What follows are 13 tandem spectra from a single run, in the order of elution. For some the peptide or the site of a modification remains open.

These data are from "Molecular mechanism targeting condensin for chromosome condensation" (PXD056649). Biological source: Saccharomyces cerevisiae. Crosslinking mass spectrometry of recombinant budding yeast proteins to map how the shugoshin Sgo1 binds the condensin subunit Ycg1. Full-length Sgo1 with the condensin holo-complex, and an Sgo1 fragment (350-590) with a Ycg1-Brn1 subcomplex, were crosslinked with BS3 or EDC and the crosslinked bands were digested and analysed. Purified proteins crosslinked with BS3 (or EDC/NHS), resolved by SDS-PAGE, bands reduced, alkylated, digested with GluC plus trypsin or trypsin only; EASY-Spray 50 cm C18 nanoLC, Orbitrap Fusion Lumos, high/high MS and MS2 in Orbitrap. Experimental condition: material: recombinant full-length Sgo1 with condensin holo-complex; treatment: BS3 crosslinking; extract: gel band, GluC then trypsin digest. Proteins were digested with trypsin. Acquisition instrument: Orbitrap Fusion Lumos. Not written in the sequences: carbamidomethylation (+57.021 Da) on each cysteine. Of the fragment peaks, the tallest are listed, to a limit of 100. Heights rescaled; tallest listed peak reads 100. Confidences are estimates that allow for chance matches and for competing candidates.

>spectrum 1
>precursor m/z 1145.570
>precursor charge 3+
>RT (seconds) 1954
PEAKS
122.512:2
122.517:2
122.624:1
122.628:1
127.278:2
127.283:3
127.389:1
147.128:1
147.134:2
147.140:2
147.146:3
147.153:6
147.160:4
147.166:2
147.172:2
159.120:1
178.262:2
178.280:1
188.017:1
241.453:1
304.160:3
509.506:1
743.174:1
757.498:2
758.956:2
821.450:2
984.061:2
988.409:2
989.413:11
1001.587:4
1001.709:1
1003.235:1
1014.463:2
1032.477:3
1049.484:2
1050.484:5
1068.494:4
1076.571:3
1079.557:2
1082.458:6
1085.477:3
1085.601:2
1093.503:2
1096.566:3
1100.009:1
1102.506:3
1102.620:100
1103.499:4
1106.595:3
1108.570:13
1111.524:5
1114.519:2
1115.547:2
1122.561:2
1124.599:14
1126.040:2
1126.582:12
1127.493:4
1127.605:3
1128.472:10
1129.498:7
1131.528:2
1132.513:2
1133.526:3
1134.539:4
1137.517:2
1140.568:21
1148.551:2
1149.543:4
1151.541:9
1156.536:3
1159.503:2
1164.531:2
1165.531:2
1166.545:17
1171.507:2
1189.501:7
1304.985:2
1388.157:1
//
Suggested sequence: no peptide assigned

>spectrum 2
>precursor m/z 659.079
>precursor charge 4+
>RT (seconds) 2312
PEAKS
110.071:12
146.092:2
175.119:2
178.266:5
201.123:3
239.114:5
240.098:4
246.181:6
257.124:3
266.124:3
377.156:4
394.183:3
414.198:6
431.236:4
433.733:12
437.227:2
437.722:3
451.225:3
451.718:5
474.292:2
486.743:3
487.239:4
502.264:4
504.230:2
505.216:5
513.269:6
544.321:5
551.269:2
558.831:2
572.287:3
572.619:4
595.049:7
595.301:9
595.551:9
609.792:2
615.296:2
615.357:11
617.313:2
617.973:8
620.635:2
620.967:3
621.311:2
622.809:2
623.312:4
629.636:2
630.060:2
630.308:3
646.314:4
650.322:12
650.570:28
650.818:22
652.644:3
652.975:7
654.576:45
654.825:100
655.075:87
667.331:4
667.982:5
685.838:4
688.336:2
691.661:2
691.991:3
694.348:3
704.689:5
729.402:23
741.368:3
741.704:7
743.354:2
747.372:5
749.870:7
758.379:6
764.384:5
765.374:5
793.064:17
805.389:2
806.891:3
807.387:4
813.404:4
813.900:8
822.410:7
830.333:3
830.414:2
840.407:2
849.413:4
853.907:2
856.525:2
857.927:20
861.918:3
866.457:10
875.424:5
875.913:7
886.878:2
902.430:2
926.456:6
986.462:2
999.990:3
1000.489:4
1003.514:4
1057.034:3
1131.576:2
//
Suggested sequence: no peptide assigned

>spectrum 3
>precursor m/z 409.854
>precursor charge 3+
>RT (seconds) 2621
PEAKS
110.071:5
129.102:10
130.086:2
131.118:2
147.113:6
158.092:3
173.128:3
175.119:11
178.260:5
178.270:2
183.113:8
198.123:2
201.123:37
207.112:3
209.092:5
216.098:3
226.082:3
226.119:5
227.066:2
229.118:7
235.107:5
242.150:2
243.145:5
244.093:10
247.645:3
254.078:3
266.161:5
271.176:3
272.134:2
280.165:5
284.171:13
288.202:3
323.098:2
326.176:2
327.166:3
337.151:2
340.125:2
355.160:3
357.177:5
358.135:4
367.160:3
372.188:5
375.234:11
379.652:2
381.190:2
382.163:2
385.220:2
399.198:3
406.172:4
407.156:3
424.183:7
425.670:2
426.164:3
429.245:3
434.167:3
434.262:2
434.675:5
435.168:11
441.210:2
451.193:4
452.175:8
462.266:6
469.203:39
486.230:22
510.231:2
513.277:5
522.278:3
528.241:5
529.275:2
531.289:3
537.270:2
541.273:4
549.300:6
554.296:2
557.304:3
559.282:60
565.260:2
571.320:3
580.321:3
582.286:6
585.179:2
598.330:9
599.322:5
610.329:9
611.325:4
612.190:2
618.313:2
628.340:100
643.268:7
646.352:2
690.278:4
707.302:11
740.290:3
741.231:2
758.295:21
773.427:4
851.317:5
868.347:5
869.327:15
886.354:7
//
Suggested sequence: LDLQDDEDHK - 99%
Mods: none
Theoretical neutral mass: 1226.5415 Da
Source protein: Condensin complex subunit 2 (BRN1, P38170)
Order not fixed by the main ion series: L1-D2
Fragment assignments: 201.123 is a2, 758.295 is y6, 869.327 is y7-NH3, 284.171 is y2, 435.168 is y7-NH3^2+, 129.102 is y1-H2O, 886.354 is y7, 643.268 is y5, 229.118 is b2, 147.113 is y1, 266.161 is y2-H2O, 110.071 is Imm-H, 357.177 is internal DLQ, 868.347 is y7-H2O, 434.675 is y7-H2O^2+, 528.241 is y4, 740.290 is y6-H2O, 399.198 is y3, 130.086 is y1-NH3, 510.231 is y4-H2O, 379.652 is y6^2+, 381.190 is y3-H2O

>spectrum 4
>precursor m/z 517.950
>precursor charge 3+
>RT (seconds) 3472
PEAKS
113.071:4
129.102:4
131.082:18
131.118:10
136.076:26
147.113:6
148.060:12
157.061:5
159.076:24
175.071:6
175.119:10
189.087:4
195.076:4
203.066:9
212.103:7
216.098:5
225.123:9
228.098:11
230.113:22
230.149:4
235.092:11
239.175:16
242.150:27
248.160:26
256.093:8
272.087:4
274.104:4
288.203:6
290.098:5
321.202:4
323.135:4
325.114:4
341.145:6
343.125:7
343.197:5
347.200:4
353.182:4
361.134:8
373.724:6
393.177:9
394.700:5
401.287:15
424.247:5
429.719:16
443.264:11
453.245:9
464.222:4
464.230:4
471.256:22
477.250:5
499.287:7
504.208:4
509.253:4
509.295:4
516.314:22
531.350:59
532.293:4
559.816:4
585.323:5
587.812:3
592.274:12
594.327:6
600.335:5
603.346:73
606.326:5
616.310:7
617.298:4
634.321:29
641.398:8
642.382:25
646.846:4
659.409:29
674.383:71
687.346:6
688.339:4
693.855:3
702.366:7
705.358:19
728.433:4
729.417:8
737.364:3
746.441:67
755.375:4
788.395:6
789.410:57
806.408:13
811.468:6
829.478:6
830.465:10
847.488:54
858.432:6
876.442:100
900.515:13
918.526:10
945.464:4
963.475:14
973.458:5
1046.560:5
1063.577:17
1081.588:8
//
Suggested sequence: unidentified

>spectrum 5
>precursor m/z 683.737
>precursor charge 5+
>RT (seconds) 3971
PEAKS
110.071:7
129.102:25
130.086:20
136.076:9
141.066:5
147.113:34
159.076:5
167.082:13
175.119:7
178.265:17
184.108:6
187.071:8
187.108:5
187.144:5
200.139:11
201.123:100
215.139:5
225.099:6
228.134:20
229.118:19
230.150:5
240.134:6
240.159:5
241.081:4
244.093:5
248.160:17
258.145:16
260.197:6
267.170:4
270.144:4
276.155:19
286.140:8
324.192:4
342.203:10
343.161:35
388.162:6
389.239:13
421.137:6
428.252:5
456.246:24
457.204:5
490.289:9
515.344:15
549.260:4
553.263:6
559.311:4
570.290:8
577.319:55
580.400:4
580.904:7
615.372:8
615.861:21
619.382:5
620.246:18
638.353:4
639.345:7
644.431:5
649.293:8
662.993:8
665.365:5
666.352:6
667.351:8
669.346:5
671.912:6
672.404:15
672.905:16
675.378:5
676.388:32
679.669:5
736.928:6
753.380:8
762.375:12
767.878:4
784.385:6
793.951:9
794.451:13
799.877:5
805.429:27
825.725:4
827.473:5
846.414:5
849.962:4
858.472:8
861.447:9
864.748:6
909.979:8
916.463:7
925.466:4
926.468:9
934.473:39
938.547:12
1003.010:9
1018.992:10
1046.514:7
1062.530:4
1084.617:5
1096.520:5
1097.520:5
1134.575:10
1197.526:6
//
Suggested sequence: no peptide assigned

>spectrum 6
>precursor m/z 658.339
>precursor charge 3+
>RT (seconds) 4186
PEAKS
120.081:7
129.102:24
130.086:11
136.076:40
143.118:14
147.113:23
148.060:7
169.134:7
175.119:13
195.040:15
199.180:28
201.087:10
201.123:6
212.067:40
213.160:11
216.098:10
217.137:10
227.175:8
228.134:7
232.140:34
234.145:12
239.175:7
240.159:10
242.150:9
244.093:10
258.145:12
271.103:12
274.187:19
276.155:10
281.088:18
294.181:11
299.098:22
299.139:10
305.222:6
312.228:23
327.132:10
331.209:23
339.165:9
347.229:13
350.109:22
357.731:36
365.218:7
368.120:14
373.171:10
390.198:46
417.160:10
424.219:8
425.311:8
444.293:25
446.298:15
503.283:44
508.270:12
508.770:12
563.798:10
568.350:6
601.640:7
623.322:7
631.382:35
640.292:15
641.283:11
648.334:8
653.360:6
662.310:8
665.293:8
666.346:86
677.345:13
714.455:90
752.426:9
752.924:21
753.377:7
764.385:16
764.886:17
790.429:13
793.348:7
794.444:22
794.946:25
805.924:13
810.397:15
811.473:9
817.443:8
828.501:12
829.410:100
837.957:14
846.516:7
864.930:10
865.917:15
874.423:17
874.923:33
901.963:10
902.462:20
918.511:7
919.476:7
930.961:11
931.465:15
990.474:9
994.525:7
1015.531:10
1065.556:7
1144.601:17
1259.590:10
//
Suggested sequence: unknown

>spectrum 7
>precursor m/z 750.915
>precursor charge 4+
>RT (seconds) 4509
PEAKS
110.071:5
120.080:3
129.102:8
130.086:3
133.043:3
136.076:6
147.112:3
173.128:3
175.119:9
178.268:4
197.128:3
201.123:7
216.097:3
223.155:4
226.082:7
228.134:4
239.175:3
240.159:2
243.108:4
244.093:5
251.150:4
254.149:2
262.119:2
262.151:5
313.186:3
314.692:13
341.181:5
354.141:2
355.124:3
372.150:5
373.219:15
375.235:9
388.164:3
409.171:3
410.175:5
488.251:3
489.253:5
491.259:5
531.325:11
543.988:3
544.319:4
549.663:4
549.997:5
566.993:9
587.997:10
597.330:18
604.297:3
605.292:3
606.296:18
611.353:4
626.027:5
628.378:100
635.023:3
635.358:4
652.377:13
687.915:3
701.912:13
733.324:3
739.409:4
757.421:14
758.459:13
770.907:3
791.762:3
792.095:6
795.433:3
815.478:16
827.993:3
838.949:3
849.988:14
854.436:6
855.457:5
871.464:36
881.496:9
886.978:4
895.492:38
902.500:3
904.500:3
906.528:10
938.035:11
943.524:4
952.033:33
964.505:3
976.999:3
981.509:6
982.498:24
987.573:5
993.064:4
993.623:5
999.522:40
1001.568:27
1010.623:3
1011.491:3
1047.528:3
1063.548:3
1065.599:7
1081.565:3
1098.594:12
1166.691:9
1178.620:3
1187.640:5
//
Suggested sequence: not identified

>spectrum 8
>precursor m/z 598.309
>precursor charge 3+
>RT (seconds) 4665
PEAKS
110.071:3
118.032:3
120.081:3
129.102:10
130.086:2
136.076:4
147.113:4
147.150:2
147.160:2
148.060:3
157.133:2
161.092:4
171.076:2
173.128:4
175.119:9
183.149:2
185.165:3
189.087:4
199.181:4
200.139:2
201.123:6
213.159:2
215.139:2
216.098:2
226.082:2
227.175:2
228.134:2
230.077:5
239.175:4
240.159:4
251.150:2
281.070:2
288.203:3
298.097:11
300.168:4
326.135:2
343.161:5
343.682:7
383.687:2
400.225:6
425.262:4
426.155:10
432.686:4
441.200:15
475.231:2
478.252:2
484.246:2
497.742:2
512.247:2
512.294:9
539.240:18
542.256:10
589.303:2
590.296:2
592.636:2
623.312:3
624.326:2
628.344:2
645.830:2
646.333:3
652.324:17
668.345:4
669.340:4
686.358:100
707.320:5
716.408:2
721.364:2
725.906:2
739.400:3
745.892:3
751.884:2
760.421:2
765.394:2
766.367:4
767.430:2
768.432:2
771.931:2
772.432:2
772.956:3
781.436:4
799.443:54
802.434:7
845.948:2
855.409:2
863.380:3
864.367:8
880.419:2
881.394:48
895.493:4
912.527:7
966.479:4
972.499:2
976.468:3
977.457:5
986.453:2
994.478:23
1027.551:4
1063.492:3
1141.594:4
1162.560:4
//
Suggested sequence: unknown

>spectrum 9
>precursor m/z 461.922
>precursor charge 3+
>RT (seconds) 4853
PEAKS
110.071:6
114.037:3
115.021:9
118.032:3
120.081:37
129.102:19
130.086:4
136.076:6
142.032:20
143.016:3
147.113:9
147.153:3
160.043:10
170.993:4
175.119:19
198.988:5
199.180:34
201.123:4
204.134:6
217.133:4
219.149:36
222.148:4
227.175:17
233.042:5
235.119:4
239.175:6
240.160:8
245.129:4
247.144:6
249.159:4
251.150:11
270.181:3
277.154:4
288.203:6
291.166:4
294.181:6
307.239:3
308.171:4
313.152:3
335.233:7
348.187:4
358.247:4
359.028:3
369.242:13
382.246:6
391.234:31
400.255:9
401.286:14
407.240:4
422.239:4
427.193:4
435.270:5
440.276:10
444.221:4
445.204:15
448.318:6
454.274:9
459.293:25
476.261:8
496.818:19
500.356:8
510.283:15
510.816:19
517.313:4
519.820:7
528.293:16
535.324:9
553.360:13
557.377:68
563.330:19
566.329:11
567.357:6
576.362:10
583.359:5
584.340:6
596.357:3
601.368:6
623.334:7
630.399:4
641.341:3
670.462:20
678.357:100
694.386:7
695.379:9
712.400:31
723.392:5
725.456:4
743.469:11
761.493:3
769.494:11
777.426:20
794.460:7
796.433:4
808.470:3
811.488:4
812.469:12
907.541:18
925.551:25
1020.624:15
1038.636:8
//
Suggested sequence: no confident match

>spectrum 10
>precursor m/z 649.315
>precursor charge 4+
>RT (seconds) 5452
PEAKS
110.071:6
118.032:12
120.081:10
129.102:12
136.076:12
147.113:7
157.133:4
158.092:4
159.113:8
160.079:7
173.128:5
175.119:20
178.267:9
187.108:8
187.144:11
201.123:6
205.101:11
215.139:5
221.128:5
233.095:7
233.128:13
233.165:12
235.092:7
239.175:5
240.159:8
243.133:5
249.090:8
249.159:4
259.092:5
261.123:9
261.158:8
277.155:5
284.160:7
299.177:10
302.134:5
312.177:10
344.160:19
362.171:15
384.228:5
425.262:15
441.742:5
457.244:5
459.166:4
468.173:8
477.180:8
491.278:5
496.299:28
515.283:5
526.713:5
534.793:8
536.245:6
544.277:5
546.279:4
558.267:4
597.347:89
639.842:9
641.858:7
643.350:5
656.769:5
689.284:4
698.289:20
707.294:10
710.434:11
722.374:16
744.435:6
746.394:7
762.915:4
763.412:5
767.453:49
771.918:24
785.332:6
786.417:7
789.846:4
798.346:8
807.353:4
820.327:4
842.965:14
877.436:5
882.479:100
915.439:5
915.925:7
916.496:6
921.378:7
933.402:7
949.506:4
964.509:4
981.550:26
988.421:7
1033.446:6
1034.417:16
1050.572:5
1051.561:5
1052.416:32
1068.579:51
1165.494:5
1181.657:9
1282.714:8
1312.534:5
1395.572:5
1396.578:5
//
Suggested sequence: no peptide assigned

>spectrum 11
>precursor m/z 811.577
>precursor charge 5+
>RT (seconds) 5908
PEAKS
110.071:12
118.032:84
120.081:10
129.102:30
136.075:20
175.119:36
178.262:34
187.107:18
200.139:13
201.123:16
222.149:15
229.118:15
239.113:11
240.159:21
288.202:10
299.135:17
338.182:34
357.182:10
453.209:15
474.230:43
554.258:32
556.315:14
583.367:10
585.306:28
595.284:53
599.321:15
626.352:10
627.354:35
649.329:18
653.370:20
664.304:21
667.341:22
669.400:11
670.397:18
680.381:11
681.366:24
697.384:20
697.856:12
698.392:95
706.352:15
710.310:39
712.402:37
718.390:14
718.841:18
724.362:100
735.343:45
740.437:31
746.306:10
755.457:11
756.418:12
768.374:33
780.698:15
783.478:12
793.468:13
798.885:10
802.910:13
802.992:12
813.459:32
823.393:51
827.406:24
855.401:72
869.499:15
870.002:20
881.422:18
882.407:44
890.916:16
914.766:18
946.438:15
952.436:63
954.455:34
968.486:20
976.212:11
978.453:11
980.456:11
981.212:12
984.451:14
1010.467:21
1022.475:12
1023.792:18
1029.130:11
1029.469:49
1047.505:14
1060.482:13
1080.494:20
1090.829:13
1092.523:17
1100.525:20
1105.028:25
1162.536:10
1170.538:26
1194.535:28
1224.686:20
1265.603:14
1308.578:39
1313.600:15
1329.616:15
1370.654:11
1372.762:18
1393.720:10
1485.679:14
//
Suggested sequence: not identified

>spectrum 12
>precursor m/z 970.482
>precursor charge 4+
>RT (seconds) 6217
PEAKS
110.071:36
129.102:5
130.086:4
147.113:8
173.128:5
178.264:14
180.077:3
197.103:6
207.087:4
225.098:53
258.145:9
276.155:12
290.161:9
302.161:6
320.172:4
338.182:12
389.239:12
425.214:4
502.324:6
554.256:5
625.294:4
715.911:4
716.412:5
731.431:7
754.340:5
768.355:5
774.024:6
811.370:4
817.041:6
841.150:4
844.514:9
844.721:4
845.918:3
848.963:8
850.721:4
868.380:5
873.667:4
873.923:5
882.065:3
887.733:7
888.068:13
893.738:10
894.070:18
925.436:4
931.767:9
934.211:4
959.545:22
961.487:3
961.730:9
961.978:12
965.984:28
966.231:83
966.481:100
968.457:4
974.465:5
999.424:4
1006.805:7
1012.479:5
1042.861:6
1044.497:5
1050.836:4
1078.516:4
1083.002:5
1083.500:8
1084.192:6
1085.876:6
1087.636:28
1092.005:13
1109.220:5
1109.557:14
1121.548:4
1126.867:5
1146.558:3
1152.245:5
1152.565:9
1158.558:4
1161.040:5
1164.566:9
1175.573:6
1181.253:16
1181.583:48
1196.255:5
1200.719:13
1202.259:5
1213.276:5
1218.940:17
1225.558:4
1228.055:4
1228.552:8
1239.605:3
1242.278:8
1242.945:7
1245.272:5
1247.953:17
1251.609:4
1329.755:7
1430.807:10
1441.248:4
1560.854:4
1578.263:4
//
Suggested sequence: HSISEAENMLEELRGQQTEHETEIKDLTQLLEK - 99%
Mods: none
Theoretical neutral mass: 3877.9004 Da
Source protein: Structural maintenance of chromosomes protein 4 (SMC4, Q12267)
Order not fixed by the main ion series: L10-E19, T28-Q29
Fragment assignments: 966.481 is parent-NH3^4+ M+1, 966.231 is parent-NH3^4+, 225.098 is b2, 1181.583 is y30^3+ M+1, 110.071 is Imm-H, 965.984 is parent-H2O^4+, 1087.636 is y9, 959.545 is y8, 894.070 is b23^3+ M+1, 1218.940 is y31^3+, 1247.953 is y32^3+, 1181.253 is y30^3+, 1109.557 is y28^3+ M+1, 1200.719 is y10, 1092.005 is b19^2+, 338.182 is b3, 276.155 is y2, 389.239 is y3, 1430.807 is y12, 893.738 is b23^3+, 844.514 is y7, 258.145 is y2-H2O, 147.113 is y1, 1083.500 is b19-NH3^2+, 848.963 is y14^2+, 1329.755 is y11, 731.431 is y6, 502.324 is y4, 774.024 is b20^3+, 197.103 is a2, 817.041 is b21^3+, 129.102 is y1-H2O, 1152.245 is y29^3+, 1083.002 is b19-H2O^2+, 1012.479 is b26^3+, 868.380 is b8, 554.256 is b5, 1109.220 is y28^3+, 716.412 is y12^2+ M+1, 754.340 is b7, 715.911 is y12^2+, 320.172 is b3-H2O, 968.457 is b17-NH3^2+, 999.424 is b9, 207.087 is b2-H2O, 850.721 is b22^3+, 625.294 is b6, 425.214 is b4, 130.086 is y1-NH3

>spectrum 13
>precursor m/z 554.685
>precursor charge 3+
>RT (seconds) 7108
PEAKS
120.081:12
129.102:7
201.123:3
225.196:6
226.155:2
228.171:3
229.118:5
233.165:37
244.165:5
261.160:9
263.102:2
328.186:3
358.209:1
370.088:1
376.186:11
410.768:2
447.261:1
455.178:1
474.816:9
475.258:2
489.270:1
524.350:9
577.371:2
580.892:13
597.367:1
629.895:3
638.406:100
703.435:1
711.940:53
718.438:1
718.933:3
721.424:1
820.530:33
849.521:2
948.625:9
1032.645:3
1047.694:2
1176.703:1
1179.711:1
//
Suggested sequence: unknown